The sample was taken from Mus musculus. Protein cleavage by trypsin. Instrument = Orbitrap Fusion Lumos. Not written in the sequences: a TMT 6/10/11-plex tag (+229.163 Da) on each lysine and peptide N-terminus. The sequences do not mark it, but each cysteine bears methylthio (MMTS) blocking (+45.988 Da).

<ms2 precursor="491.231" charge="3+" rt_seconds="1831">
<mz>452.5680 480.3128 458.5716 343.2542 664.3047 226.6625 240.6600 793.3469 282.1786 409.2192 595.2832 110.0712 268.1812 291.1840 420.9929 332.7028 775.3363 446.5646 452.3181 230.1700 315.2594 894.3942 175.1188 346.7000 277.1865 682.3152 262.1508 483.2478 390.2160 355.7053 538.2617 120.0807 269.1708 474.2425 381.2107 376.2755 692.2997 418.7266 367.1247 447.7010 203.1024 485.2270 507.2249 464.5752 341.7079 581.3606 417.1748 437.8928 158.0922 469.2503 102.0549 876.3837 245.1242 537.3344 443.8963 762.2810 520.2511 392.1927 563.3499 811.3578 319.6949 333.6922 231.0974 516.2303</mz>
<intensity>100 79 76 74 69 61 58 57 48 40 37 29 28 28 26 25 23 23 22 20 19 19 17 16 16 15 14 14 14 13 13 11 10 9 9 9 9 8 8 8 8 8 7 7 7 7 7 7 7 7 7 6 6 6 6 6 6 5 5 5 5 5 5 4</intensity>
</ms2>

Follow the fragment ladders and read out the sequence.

Converting the precursor at m/z 491.231 (3+) to neutral mass gives 1470.671 Da.

y ladder from the C-terminus, baseline water + proton = 19.018:
y1 175.1188: +156.1010 = R
y2 262.1508: +87.0320 = S
y3 409.2192: +147.0684 = F
y4 538.2617: +129.0425 = E
y5 595.2832: +57.0215 = G
y6 762.2810: +166.9978 = S(+79.97)
Going from the last y ion to the whole peptide (MH+): 709.40 = a gap that this step does not resolve

Series: b; read from: N-terminus; start: a proton (1.007):
b1 343.2542: +342.2469 = L/I with the terminal +229.16
b2 480.3128: +137.0586 = H
b3 581.3606: +101.0478 = T

Given the precursor mass, the b ion at 581.3606 and the y ion at 762.2810 break bonds that are 129.04 apart: E

The peptide comes out as LHTES[+79.9663]GEFSR, calculated mass 1470.671 Da. The steps do not tell L from I, so the letters chosen there are not shown by the ladders.

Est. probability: 98%
Peak labels: 480.31 b2; 458.57 precursor-H3PO4(3+); 343.25 b1; 664.30 y6-H3PO4; 240.66 b2(2+); 793.35 y7-H3PO4; 282.18 b3-H2O(2+); 409.22 y3; 595.28 y5; 110.07 H immonium; 291.18 b3(2+); 452.32 a2; 230.17 intact tag; 315.26 a1; 894.39 y8-H3PO4; 175.12 y1; 346.70 b4-H2O(2+); 262.15 y2; 483.25 b7-H3PO4(2+); 390.22 b5-H3PO4(2+); 355.71 b4(2+); 538.26 y4; 120.08 F immonium; 418.73 b6-H3PO4(2+); 447.70 y8-H3PO4(2+); 203.10 internal TE-CO; 485.23 precursor-H2O(3+); 581.36 b3; 158.09 y1-NH3; 102.05 E immonium; 245.12 y2-NH3; 762.28 y6; 520.25 y4-H2O; 392.19 y3-NH3; 563.35 b3-H2O; 231.10 internal TE; 516.23 y9-H3PO4(2+)